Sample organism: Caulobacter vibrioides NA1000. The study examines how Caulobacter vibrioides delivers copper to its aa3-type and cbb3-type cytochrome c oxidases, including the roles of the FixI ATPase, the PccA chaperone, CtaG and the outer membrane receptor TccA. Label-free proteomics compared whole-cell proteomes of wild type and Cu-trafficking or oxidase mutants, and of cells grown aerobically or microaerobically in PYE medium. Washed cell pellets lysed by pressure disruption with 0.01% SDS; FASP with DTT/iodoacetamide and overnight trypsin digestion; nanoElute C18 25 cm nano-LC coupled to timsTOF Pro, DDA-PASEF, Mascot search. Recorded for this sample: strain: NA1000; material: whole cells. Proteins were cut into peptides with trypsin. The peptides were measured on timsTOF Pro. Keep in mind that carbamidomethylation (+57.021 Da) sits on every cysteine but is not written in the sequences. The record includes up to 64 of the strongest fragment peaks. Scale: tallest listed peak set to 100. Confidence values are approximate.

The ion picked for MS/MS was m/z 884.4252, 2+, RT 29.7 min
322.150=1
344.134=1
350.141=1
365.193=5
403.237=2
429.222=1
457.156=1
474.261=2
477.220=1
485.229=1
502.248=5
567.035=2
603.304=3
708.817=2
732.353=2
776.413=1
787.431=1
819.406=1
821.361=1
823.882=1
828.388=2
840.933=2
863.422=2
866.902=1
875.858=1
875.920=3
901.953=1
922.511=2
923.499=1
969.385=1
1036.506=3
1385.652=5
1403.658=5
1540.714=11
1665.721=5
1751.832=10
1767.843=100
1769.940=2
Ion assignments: 1036.51 (y9), 1403.66 (y12), 1540.71 (y13), 365.19 (b3), 502.25 (b4), 603.30 (b5), 732.35 (b6), 1385.65 (y12-H2O), 485.23 (b4-NH3), 875.92 (precursor-NH3^2+), 1767.84 (precursor), 403.24 (internal LFAA)
Candidate peptides:
#1 LNHHTECAPMLFAAR | 90%
Mods: only the fixed ones
Formula: C76H118N24O21S2
Precursor mass error: +0.8 ppm
Bonds covered: 5 of 14
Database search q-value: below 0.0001
Species: Caulobacter vibrioides
Precursor neutral mass: 1766.836 Da
Order not fixed by the main ion series: L1-N2, C7-R15